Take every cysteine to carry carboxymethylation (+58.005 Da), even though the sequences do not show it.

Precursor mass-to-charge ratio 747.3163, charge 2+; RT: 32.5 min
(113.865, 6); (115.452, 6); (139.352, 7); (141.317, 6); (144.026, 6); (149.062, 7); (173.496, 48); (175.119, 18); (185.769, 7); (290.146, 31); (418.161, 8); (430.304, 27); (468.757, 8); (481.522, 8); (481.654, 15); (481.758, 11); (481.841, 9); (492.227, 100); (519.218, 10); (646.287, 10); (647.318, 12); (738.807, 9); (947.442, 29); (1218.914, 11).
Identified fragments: 175.119 -> y(1), 290.146 -> y(2), 418.161 -> b(4), 519.218 -> y(4), 646.287 -> y(10)^2+, 647.318 -> y(5), 738.807 -> prec-17^2+, 947.442 -> y(7)
Suggested sequence: SDTNEWNKNDDR, 99%
Formula: C59H88N20O26; Theoretical neutral mass: 1492.6179 Da; Precursor mass error: +0.1 ppm; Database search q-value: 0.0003; Protein match: Ankycorbin (RAI14, Q9P0K7); Species: Homo sapiens; Neutral mass: 1492.618 Da

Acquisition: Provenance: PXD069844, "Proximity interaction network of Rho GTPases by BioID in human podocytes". The sample under study is from Homo sapiens. Proteins were digested with trypsin. The peptides were measured on Orbitrap Fusion.